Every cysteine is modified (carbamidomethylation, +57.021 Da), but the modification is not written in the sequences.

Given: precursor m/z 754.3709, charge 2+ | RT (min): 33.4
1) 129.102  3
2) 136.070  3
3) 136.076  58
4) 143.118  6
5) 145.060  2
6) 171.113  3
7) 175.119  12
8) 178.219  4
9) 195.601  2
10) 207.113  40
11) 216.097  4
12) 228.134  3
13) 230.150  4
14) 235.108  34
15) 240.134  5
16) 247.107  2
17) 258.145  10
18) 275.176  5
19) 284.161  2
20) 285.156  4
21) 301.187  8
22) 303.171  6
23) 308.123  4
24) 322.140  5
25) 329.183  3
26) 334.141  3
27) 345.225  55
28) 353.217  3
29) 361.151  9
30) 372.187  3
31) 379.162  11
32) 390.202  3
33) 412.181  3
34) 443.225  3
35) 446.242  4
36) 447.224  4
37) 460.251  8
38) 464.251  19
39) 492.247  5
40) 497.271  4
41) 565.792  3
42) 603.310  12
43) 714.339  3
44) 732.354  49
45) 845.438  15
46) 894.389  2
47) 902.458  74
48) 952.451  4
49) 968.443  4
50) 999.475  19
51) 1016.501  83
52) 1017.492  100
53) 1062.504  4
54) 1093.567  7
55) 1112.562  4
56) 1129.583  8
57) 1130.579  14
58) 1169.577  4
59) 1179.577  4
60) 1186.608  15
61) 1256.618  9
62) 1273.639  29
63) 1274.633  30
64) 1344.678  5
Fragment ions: 175.12 is y1, 345.23 is y3, 460.25 is y4, 603.31 is y5, 732.35 is y6, 845.44 is y7, 902.46 is y8, 1016.50 is y9, 1129.58 is y10, 1186.61 is y11, 1273.64 is y12, 1344.68 is y13, 235.11 is b2, 322.14 is b3, 379.16 is b4, 492.25 is b5, 443.23 is y4-17, 714.34 is y6-18, 999.48 is y9-17, 1112.56 is y10-17, 1169.58 is y11-17, 1256.62 is y12-17, 361.15 is b4-18, 207.11 is a2, 464.25 is a5, 143.12 is internal GI-28, 145.06 is internal SG, 171.11 is internal GI, 216.10 is internal ASG, 228.13 is internal IN, 240.13 is internal SGI-18, 258.15 is internal SGI, 285.16 is internal GIN, 329.18 is internal ASGI, 372.19 is internal SGIN, 136.08 is imm Y, 1274.63 is y12 M+1
Best candidate: YASGINGIEE(me)DGIR, probability 90%
PTMs: methylation on E10 | Calculated mass: 1506.7314 Da | Precursor mass error: -2.8 ppm | Matched intensity: 76% | Cleavages seen: 12 of 13 | Taxon: Flavobacterium johnsoniae | Precursor neutral mass: 1506.727 Da | Order not fixed by the main ion series: G12-I13

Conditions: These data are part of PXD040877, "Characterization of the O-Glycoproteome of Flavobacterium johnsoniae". Biological source: Flavobacterium johnsoniae UW101. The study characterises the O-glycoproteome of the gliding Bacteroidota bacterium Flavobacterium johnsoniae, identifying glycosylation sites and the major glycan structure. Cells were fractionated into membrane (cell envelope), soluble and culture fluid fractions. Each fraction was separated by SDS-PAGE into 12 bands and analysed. Sample details: strain: UW101; extract: SDS-PAGE gel bands, trypsin digest. enzyme=trypsin. Instrument = Orbitrap Fusion Lumos.